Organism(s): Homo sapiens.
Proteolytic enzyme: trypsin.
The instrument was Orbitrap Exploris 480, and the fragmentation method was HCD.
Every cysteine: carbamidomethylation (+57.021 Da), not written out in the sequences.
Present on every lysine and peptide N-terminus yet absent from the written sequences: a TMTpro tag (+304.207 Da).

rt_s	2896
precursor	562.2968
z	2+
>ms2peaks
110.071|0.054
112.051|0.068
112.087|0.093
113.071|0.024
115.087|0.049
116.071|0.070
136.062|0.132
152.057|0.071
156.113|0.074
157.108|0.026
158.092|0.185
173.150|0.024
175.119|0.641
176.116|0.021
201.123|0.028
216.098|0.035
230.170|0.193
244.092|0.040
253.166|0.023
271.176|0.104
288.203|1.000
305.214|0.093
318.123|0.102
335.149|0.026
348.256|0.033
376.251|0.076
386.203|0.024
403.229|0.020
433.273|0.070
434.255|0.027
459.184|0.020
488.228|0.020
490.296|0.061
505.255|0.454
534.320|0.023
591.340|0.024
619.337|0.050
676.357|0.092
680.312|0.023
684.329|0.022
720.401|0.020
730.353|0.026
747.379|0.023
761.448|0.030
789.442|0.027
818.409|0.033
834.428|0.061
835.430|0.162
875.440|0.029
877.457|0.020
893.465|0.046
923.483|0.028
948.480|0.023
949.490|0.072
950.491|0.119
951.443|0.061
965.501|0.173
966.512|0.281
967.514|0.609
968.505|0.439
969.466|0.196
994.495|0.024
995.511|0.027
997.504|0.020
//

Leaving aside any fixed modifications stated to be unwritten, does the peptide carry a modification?
No reportable modification.

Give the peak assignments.
ion	m/z
y1	175.119
y2	335.149
y4	505.255
b1	433.273
b3	619.337
b4	676.357
b5	789.442
y1-H2O	157.108
y1-NH3	158.092
y2-NH3	318.123
y4-NH3	488.228
a3	591.340
a5	761.448
ADG internal	244.092
R-NH3 immonium	112.087
whole tag	305.214

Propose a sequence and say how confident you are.
QADGLCR
Confidence in the match: 0.98
Alternatives: n/a

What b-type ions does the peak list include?
b1, b3, b4 and b5.

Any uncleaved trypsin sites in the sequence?
None were missed.